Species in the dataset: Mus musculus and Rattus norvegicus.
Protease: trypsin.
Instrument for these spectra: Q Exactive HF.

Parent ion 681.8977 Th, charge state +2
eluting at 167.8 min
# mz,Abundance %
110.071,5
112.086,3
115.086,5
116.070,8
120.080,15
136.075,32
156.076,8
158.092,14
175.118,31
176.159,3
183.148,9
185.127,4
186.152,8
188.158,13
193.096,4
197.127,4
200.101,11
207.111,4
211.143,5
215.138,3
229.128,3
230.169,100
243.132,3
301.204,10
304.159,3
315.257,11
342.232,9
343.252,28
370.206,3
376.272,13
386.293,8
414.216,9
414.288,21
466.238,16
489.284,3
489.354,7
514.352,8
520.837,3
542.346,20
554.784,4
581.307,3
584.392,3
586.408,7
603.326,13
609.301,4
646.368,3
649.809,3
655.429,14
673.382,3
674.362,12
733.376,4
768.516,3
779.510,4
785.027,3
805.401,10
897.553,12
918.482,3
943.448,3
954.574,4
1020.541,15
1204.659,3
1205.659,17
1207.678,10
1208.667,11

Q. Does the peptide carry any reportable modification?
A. Yes. The peptide carries the following: a TMT 6/10/11-plex tag on the N-terminus.

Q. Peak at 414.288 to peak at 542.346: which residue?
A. They sit 128.058 apart, and that matches glutamine (Q) (residue mass 128.059).

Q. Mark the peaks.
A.
| m/z | ion |
|---|---|
| 112.086 | imm(R-NH3) |
| 136.075 | imm(Y) |
| 158.092 | y1-NH3 |
| 175.118 | y1 |
| 229.128 | y2-NH3 |
| 230.169 | tag ion |
| 315.257 | a1 |
| 343.252 | b1 |
| 386.293 | a2 |
| 414.288 | b2 |
| 466.238 | y4 |
| 514.352 | a3 |
| 542.346 | b3 |
| 655.429 | b4 |
| 673.382 | precursor-NH3^2 |
| 768.516 | b5 |
| 897.553 | b6 |
| 954.574 | b7 |
| 1020.541 | y9 |

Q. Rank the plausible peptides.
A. (tmt)-LAQLLEGYAR (high, 99%)

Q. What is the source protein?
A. Ubiquitin carboxyl-terminal hydrolase 19 (Usp19, Q3UJD6, Mus musculus), residues 898 to 907 (not unique: other genes encoding it, 1).